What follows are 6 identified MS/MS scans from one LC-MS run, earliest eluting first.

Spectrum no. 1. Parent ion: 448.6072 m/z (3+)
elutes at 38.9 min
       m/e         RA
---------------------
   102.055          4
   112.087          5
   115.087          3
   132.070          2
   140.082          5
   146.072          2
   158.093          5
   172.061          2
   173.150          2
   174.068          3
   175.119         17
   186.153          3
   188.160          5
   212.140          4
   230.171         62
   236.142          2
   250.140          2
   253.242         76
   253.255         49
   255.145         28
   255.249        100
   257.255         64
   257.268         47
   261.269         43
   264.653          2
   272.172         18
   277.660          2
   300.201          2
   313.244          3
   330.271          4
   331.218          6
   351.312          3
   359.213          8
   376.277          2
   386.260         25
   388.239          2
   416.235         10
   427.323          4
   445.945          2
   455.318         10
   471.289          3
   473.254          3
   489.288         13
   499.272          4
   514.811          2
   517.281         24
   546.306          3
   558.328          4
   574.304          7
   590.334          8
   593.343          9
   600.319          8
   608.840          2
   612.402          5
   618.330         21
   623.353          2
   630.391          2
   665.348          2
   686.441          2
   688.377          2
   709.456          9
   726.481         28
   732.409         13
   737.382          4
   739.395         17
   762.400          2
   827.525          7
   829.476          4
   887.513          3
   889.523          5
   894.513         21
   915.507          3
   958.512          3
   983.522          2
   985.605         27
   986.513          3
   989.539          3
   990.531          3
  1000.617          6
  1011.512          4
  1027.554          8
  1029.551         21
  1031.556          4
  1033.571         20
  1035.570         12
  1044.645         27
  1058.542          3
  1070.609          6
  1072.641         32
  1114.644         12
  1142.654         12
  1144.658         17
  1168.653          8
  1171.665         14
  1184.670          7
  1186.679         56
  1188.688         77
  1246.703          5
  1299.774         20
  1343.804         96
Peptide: [+229.1629]-EGTTPK[+229.1629]PR
Probability: 0.99
Could also be: none close
Monoisotopic mass: 1342.7974 Da
Precursor error: +1.7 ppm
Cleavages seen: 6 of 7
Organism: Cyprinodon variegatus
Peak identities:
- p, 1343.804
- cleaved tag, 230.171
- b6, 1072.641
- y4, 726.481
- y2-NH3, 255.145
- y7, 985.605
- a6, 1044.645
- b3, 517.281
- b4, 618.330
- y2, 272.172
- y1, 175.119
- a3, 489.288
- b2, 416.235
- y4-NH3, 709.456
- b1, 359.213
- a4, 590.334
- b4-H2O, 600.319
- y5, 827.525
- a1, 331.218
- y1-NH3, 158.093
- Imm-R-NH3, 112.087
- y3-NH3, 612.402
- b3-H2O, 499.272
- Imm-E, 102.055
- a2, 388.239

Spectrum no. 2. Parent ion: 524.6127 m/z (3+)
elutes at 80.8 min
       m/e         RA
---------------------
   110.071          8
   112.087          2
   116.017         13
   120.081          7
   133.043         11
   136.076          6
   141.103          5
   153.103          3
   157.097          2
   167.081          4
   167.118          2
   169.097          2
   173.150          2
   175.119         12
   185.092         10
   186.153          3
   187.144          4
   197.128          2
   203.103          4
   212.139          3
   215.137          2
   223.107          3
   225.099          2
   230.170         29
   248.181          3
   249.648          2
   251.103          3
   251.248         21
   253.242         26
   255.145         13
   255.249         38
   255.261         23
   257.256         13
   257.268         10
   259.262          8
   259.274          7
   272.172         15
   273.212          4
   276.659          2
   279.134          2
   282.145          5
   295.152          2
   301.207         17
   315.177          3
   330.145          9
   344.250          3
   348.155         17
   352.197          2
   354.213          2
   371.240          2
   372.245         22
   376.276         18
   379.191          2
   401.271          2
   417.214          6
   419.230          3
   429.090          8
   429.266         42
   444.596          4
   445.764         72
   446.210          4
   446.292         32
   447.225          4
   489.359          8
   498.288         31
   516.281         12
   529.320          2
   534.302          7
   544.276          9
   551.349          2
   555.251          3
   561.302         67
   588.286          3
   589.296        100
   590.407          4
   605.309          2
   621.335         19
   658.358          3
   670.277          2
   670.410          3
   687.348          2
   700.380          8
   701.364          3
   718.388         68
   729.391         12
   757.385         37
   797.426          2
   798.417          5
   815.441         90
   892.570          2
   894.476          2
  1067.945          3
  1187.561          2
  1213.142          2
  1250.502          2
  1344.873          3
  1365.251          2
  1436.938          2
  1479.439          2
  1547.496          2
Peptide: [+229.1629]-AAGC[+57.0215]PAPPSYVPR
Probability: 0.99
Could also be: none close
Monoisotopic mass: 1570.8129 Da
Precursor error: +2.1 ppm
Cleavages seen: 11 of 12
Peak identities:
- b4, 589.296
- y7, 815.441
- y6, 718.388
- a4, 561.302
- b3, 429.266
- b6, 757.385
- cleaved tag, 230.170
- b2, 372.245
- y5, 621.335
- b1, 301.207
- internal PSY, 348.155
- y2, 272.172
- y2-NH3, 255.145
- a6, 729.391
- y1, 175.119
- Imm-C(cam), 133.043
- internal PS, 185.092
- internal PPSYV, 544.276
- internal PSY-H2O, 330.145
- y6-H2O, 700.380
- y4, 534.302
- Imm-Y, 136.076
- internal PPS, 282.145
- y7-NH3, 798.417
- internal PA-CO, 141.103
- a1, 273.212
- internal PS-H2O, 167.081
- internal PSYV, 447.225
- internal SY, 251.103
- y6-NH3, 701.364
- a2, 344.250
- internal SY-CO, 223.107
- y3, 371.240
- y7-H2O, 797.426
- internal VP, 197.128
- internal PA, 169.097
- internal PS-CO, 157.097
- a3, 401.271
- Imm-R-NH3, 112.087
- y3-NH3, 354.213

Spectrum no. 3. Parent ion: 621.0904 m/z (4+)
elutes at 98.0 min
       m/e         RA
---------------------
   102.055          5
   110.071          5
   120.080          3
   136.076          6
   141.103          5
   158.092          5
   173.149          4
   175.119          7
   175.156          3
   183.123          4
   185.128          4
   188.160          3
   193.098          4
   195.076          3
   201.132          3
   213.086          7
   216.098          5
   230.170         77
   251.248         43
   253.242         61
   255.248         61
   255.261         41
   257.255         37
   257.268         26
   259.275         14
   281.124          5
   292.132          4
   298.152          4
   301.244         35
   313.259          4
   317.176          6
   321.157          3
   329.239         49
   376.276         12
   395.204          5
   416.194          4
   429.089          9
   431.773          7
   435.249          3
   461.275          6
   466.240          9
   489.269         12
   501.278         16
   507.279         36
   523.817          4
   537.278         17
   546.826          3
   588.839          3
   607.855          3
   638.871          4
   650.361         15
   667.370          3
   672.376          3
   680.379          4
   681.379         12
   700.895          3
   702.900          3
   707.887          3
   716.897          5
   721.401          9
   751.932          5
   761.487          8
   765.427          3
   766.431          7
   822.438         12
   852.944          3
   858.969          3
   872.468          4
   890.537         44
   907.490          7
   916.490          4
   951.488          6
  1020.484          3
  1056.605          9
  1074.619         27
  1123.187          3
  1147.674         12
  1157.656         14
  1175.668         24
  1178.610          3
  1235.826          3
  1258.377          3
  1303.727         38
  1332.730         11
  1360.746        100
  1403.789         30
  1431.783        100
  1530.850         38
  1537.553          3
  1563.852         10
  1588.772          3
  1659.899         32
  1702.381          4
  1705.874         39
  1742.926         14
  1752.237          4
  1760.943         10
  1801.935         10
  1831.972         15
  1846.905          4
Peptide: [+229.1629]-SSK[+229.1629]EPSTQGAVETAIAAGYR
Probability: 0.99
Could also be: none close
Monoisotopic mass: 2480.3277 Da
Precursor error: +1.9 ppm
Cleavages seen: 15 of 19
Organism: Cyprinodon variegatus
Peak identities:
- b9, 1360.746
- b10, 1431.783
- cleaved tag, 230.170
- b4, 890.537
- b8, 1303.727
- b11, 1530.850
- b12, 1659.899
- a10, 1403.789
- b6, 1074.619
- b7, 1175.668
- y5, 537.278
- b14, 1831.972
- y6, 650.361
- b13-H2O, 1742.926
- b7-H2O, 1157.656
- a7, 1147.674
- y8, 822.438
- b13, 1760.943
- b6-H2O, 1056.605
- y7, 721.401
- y4, 466.240
- b3, 761.487
- b14-H2O^2+, 907.490
- y1, 175.119
- y9, 951.488
- Imm-Y, 136.076
- Imm-E, 102.055
- y1-NH3, 158.092
- y3, 395.204
- b14^2+, 916.490
- b13-NH3^2+, 872.468
- internal AI, 185.128
- b10-NH3^2+, 707.887
- y2-NH3, 321.157
- y12, 1178.610

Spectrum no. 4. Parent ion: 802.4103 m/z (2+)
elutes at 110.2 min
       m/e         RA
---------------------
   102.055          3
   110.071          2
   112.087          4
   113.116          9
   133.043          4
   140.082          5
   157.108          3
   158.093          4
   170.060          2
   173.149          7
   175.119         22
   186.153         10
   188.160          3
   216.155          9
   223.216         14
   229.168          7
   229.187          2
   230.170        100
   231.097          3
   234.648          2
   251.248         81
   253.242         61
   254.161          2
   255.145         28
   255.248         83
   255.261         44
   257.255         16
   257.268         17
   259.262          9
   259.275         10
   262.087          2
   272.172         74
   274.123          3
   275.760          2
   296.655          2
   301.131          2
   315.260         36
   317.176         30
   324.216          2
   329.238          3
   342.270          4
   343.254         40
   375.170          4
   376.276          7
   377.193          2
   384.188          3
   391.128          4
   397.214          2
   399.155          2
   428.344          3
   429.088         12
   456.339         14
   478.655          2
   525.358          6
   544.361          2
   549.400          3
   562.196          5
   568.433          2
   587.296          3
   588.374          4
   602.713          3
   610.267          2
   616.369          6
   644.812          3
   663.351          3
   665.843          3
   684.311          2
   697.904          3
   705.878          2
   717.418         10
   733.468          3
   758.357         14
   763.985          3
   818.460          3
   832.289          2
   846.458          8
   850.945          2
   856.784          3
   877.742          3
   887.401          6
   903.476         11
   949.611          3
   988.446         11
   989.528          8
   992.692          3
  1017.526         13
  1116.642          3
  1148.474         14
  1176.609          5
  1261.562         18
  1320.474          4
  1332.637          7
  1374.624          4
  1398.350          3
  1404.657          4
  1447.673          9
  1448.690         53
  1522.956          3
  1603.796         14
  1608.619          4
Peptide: [+229.1629]-IIC[+57.0215]TEGNWEPR
Probability: 0.99
Could also be: none close
Monoisotopic mass: 1602.8027 Da
Precursor error: +2.1 ppm
Cleavages seen: 9 of 10
Peak identities:
- cleaved tag, 230.170
- y2, 272.172
- b1, 343.254
- a1, 315.260
- y2-NH3, 255.145
- y1, 175.119
- y10, 1261.562
- y9, 1148.474
- b2, 456.339
- y6, 758.357
- b7, 1017.526
- b6, 903.476
- y8, 988.446
- b4, 717.418
- b5, 846.458
- a7, 989.528
- b9, 1332.637
- b3, 616.369
- y7, 887.401
- internal IC[+57.0215]T, 375.170
- Imm-C(cam), 133.043
- Imm-R-NH3, 112.087
- internal C[+57.0215]TE, 391.128
- a3, 588.374
- y1-NH3, 158.093
- a2, 428.344
- y4, 587.296
- y3-NH3, 384.188
- a5, 818.460
- y1-H2O, 157.108
- Imm-E, 102.055
- y5-NH3, 684.311
- y2-H2O, 254.161

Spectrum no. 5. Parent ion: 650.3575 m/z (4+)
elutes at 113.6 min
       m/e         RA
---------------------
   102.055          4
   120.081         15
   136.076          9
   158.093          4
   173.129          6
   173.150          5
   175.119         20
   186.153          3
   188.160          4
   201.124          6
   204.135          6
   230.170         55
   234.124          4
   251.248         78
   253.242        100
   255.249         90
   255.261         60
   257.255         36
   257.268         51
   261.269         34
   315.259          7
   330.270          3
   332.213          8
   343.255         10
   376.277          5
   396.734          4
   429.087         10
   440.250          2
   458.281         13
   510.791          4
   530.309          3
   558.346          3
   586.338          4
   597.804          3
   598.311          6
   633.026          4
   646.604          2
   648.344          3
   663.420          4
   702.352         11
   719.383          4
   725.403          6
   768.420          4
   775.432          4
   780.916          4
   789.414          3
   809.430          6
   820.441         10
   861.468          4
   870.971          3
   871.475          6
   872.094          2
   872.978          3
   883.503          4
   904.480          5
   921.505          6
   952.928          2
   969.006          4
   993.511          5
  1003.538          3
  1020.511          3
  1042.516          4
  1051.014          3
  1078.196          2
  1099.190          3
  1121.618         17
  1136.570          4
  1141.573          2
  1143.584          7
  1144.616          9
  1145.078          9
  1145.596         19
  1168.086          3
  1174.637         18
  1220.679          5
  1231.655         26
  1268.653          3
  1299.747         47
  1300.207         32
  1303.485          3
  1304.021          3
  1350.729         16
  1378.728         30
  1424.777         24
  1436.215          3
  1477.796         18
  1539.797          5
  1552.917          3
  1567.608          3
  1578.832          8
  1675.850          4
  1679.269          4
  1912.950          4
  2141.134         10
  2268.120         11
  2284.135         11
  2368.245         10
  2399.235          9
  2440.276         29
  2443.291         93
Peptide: [+229.1629]-IDEDK[+229.1629]DGFVTVEEMK[+229.1629]R
Probability: 0.99
Could also be: none close
Monoisotopic mass: 2597.3979 Da
Precursor error: +1.1 ppm
Cleavages seen: 13 of 15
Organism: Cyprinodon variegatus
Peak identities:
- cleaved tag, 230.170
- b8, 1378.728
- b7, 1231.655
- y10, 1424.777
- y1, 175.119
- b6, 1174.637
- b9, 1477.796
- y7, 1121.618
- y9-NH3, 1350.729
- Imm-F, 120.081
- b2, 458.281
- b4, 702.352
- y14, 2141.134
- b1, 343.255
- b10, 1578.832
- y3^2+, 332.213
- a1, 315.259
- y5, 921.505
- y8, 1220.679
- y11, 1539.797
- y5-NH3, 904.480
- b10-H2O^2+, 780.916
- y3, 663.420
- y4^2+, 396.734
- y6^2+, 510.791
- y4-NH3, 775.432
- Imm-E, 102.055
- y12^3+, 633.026
- y1-NH3, 158.093
- b5^2+, 530.309
- y6-NH3, 1003.538

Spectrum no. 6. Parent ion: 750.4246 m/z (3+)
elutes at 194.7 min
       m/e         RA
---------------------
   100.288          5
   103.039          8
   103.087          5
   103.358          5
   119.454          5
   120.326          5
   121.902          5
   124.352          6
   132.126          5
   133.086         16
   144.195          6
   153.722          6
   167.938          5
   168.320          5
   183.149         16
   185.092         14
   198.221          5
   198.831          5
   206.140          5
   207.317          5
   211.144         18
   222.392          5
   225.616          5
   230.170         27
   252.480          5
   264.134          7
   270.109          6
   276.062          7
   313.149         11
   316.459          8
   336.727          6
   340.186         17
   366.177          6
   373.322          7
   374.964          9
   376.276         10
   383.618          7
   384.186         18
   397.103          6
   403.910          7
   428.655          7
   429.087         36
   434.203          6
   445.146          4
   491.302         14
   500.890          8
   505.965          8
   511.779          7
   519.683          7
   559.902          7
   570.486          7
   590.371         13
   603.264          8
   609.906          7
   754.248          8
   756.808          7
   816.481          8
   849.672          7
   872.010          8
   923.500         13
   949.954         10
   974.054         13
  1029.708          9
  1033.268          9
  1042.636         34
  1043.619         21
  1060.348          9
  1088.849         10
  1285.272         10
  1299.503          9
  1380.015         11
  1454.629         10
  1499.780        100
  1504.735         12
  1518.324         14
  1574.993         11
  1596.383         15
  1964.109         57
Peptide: [+42.0106]-AATPATNPSQLLPLELVDK[+229.1629]
Probability: 0.90
Could also be: none close
Monoisotopic mass: 2248.2518 Da
Precursor error: +0.1 ppm
Cleavages seen: 6 of 18
Organism: Cyprinodon variegatus
Peak identities:
- y16, 1964.109
- y7, 1042.636
- cleaved tag, 230.170
- b2, 185.092
- y2, 491.302
- y3, 590.371
- y16-NH3^2+, 974.054
- y1, 376.276

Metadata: Sample from Cyprinodon variegatus. Liver proteins extracted in urea/thiourea/CHAPS by sonication, acetone precipitated, trypsin digested, TMT10-plex labelled, pooled, high-pH reversed-phase fractionated into 8 fractions; nanoLC (EASY-nLC) ESI-MS/MS on LTQ Orbitrap Elite. Experimental condition: run type: fraction series; material: liver; sex: male; TMT mix: 5 ethinyl estradiol 100 ng/L pools and 5 solvent control (DMSO) pools; time: 7 days exposure. Proteins were subjected to digestion with trypsin. Instrument of acquisition: LTQ Orbitrap Elite.